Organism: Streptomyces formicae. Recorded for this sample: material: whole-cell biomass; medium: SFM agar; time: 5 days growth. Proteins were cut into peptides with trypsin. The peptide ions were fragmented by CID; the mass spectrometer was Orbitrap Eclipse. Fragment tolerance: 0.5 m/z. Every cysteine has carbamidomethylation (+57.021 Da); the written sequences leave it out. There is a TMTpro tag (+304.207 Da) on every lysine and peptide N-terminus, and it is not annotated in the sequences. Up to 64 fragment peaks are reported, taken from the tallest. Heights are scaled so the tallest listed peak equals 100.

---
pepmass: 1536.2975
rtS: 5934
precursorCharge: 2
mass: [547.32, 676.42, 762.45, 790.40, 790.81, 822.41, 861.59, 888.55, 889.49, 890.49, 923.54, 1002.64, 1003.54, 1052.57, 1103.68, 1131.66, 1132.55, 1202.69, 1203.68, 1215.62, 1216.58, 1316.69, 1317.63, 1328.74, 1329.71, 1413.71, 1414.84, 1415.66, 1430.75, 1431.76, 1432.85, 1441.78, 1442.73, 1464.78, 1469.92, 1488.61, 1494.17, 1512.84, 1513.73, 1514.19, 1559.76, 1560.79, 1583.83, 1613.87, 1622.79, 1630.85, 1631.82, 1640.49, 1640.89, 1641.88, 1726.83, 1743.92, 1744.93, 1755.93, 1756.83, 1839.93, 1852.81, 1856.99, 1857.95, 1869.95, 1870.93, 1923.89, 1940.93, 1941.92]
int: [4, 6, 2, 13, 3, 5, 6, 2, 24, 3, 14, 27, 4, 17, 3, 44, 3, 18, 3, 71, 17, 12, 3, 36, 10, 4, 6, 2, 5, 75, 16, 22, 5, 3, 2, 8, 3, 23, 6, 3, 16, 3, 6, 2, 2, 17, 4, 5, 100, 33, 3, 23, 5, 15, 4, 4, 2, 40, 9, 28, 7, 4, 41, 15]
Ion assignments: y7+ = 822.41 | y8+ +T = 923.54 | y9+ +E = 1052.57 | y10+ +Y = 1215.62 | y11+ +I = 1328.74 | y12+ +L = 1441.78 | y13+ +A = 1512.84 | y14+ +A = 1583.83 | y15+ +G = 1640.89 | y16+ +D = 1755.93 | y17+ +N = 1869.95 | y18+ +A = 1940.93 | b2+ +IE = 547.32 | b3+ +E = 676.42 | b4+ +N = 790.40 | b5+ +V = 889.49 | b6+ +L = 1002.64 | b7+ +E = 1131.66 | b8+ +A = 1202.69 | b9+ +N = 1316.69 | b10+ +D = 1431.76 | b11+ +G = 1488.61 | b12+ +A = 1559.76 | b13+ +A = 1630.85 | b14+ +L = 1743.92 | b15+ +I = 1856.99 | y15-H2O+ = 1622.79 | y18-NH3+ = 1923.89 | b10-H2O+ = 1413.71 | b10-NH3+ = 1414.84 | b13-NH3+ = 1613.87 | b14-NH3+ = 1726.83 | b15-NH3+ = 1839.93 | a4+ = 762.45 | a5+ = 861.59 | a7+ = 1103.68 | b5+ 13C = 890.49 | b6+ 13C = 1003.54 | b7+ 13C = 1132.55 | b8+ 13C = 1203.68 | y10+ 13C = 1216.58 | b9+ 13C = 1317.63 | y11+ 13C = 1329.71 | b10-NH3+ 13C = 1415.66 | b10+ 13C = 1432.85 | y12+ 13C = 1442.73 | y13+ 13C = 1513.73 | b12+ 13C = 1560.79 | b13+ 13C = 1631.82 | y15+ 13C = 1641.88 | b14+ 13C = 1744.93 | y16+ 13C = 1756.83 | b15+ 13C = 1857.95 | y17+ 13C = 1870.93 | y18+ 13C = 1941.92
Possible identities:
* IEENVLEANDGAALIYETSYNAVIR (99%)
Mods: only the fixed ones; Elemental formula: C129[13C]7H216N32[15N]2O46; Mass error: +0.7 ppm; Intensity explained: 97%; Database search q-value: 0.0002; Source protein: Lipoprotein (KY5_0159c, A0A291Q0Z9); Organism: Streptomyces formicae; Residues the ladder does not order: I1-E2, S19-R25